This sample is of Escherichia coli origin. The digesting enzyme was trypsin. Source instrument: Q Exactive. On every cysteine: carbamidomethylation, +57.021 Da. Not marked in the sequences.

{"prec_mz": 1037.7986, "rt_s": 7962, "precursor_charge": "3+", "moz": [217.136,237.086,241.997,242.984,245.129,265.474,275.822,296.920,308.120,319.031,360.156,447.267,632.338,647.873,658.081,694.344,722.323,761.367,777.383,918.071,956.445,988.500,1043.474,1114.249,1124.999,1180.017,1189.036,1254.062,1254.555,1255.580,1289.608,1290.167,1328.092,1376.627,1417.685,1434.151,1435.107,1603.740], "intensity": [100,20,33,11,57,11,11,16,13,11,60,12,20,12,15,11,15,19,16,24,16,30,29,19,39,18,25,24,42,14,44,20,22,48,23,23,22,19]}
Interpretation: MLDPFMQYSCAYWKDADNLESAQQAK at M+1
Est. probability: 0.90
Other possibilities: none
Molecular formula: C136H200N34O44S3
Calculated mass: 3109.3620 Da
Bond coverage: 9 of 25
Neutral mass: 3110.374 Da (M+1 peak)
Fragment annotation: a2 (217.136), b2 (245.129), b3 (360.156), y6 (632.338), y7 (761.367), y9 (988.500), y20-NH3^2 (1180.017), y21^2 (1254.062), y21^2 iso1 (1254.555), y12 (1289.608), y13 (1417.685), y14 (1603.740)